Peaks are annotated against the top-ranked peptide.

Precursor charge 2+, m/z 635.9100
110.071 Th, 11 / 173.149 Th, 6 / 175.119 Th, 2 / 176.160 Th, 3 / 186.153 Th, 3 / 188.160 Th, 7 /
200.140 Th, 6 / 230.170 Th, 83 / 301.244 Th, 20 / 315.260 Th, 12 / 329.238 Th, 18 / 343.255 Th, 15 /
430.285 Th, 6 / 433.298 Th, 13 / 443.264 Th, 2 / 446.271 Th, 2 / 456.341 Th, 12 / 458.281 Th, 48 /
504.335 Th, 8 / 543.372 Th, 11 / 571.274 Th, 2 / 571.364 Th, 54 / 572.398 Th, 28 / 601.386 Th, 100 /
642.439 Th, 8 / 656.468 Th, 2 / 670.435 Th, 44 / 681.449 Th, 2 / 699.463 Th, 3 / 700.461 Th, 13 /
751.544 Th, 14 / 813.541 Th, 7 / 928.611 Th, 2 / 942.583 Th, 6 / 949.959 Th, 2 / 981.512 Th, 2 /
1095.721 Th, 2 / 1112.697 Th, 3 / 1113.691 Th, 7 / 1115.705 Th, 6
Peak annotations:
230.170 cleaved tag
301.244 a1
329.238 b1
430.285 a2
433.298 y2
458.281 b2
504.335 y3
543.372 a3
571.364 b3
601.386 y4
642.439 a4
670.435 b4
700.461 y5
813.541 y6
942.583 y7
Sequences that fit:
* (+229.16)-VELVPAGK(+229.16) - almost certain
Calculated monoisotopic mass: 1269.8062 Da | Cleavages seen: 6 of 7 | Protein: Activin receptor type-1B (ACVR1B, P36896) | Taxon: Homo sapiens | Order not shown by the fragments: G7-K8

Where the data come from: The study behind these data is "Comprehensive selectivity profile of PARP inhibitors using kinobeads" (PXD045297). The sample is from Homo sapiens. Recorded for this sample: material: lysate mix of HEK293, K-562, HepG2 cells and placenta; method: kinobeads pull-down, TMT labelled. Cleavage enzyme: trypsin.